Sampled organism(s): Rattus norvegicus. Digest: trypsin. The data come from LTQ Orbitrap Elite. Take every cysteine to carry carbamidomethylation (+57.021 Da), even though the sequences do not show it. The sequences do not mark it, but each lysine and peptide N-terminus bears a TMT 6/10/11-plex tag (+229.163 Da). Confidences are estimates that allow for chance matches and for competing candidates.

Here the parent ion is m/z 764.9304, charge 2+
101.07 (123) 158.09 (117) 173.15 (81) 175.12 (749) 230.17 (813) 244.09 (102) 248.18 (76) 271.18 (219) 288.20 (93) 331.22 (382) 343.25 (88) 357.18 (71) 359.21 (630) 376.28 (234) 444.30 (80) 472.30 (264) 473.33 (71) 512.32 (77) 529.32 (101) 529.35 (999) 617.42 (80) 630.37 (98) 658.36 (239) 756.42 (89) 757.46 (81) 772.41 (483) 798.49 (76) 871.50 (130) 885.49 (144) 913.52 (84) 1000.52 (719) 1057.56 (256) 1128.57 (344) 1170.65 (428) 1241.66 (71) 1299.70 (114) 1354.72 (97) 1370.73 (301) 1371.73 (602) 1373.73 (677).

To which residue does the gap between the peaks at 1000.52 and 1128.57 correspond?
Peak-to-peak difference 128.05; matches glutamine (Q), residue mass 128.06.

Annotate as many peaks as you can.
175.12 y(1), 288.20 y(2), 529.35 y(4), 757.46 y(6), 871.50 y(7), 1057.56 y(9), 1170.65 y(10), 359.21 b(1), 472.30 b(2), 529.32 b(3), 658.36 b(4), 772.41 b(5), 885.49 b(6), 1000.52 b(7), 1128.57 b(8), 1241.66 b(9), 158.09 y(1)-NH3, 271.18 y(2)-NH3, 512.32 y(4)-NH3, 331.22 a(1), 444.30 a(2), 630.37 a(4), 756.42 precursor-NH3 2+, 244.09 internal EN, 357.18 internal ENL, 101.07 imm. Q, 230.17 intact tag

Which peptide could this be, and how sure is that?
ELGENLDQILR
Estimated confidence: very strong
Other possibilities: n/a

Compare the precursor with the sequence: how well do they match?
The theoretical m/z is 764.9303, which gives an error of +0.2 ppm.

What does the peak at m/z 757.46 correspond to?
m/z 757.46 is due to y(6), that is, the last 6 residues (LDQILR), charge 1+.

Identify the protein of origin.
Importin 9 (Ipo9, D4A857), residues 777 to 787.

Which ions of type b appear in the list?
b1, b2, b3, b4, b5, b6, b7, b8 and b9.